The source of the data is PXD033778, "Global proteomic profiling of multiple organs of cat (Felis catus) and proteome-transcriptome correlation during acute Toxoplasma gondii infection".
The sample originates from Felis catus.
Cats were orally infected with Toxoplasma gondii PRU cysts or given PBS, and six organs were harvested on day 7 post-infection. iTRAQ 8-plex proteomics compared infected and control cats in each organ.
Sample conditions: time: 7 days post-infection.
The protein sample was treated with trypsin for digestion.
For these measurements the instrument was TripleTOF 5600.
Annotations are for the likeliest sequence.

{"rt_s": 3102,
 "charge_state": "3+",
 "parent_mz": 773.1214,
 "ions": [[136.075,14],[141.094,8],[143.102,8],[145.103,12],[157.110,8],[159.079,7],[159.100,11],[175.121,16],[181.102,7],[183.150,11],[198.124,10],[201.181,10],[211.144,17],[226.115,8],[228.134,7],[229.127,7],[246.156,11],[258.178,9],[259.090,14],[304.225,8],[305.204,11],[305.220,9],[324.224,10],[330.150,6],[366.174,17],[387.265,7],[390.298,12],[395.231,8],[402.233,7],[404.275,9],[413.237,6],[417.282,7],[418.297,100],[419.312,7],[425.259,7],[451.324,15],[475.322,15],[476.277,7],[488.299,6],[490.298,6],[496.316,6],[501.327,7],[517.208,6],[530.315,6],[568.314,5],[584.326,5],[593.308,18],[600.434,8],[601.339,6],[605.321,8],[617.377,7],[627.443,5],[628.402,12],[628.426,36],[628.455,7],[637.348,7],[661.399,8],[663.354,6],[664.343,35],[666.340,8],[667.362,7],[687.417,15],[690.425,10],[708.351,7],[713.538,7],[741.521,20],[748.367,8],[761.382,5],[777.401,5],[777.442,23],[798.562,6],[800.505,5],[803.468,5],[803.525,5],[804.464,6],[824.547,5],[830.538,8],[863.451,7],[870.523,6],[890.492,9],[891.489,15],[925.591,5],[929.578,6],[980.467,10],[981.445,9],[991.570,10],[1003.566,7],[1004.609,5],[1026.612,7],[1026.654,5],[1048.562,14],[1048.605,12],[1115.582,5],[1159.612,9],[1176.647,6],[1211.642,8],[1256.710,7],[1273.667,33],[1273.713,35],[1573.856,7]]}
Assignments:
mz,ion
175.121,y(1)
246.156,y(2)
593.308,y(5)
664.343,y(6)
890.492,y(8)
991.570,y(9)
1048.562,y(10)
1176.647,y(11)
1273.667,y(12)
637.348,y(12)++
418.297,b(1)
628.426,b(3)
741.521,b(4)
157.110,y(1)-H2O
229.127,y(2)-NH3
1159.612,y(11)-NH3
824.547,b(5)-H2O
925.591,b(6)-H2O
1026.654,b(7)-H2O
390.298,a(1)
600.434,a(3)
Assignment: [+304.2054]-IPLITTTPQGTLLAFAEAR (confidence 0.99)
Modified residues: an iTRAQ 8-plex tag on the N-terminus; Formula: C99[13C]7H177N26[15N]O30; Monoisotopic mass: 2316.3360 Da; Matched intensity: 35%; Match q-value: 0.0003; Observed mass: 2316.342 Da; Residues the ladder does not order: P2-L3, F15-E17